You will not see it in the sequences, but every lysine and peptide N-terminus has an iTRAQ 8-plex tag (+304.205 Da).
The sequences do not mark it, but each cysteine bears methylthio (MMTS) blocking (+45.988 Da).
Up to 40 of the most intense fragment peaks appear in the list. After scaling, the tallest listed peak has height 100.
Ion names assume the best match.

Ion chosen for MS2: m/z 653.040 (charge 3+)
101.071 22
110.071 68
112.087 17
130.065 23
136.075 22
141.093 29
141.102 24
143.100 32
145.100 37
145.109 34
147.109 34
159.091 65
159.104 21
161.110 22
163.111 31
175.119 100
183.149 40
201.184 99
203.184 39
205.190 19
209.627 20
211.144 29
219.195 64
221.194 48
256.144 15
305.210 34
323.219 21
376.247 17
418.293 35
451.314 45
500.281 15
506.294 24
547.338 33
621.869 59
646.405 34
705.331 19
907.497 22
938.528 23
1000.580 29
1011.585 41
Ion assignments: y1 +R = 175.119 | y6 = 1011.585 | y6²⁺ = 506.294 | b1 +I = 418.293 | b2 +E = 547.338 | b3 +V = 646.405 | Imm-R-NH3 = 112.087 | Imm-Y = 136.075 | Imm-W = 159.091 | cleaved tag = 305.210
Candidate: IEVWNPSGKYR (confidence 0.99)
Calculated monoisotopic mass: 1956.1043 Da
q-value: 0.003

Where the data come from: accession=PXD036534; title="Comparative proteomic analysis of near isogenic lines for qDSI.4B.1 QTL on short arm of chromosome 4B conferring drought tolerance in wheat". The material is from Triticum aestivum. Near-isogenic wheat lines differing at the drought tolerance QTL qDSI.4B.1 on chromosome 4BS (tolerant versus susceptible isolines) were grown under well-watered or drought stress conditions, and flag leaves were sampled 7 days after anthesis. Leaf proteomes were compared by iTRAQ 8-plex labelling to find proteins behind the tolerance, with three biological replicates. Conditions of this sample: strain: near-isogenic line pair qDSI.4B.1-8; material: flag leaf; time: 7 days after anthesis; fraction: 8. Proteins were cut into peptides with trypsin. Which instrument? Q Exactive HF.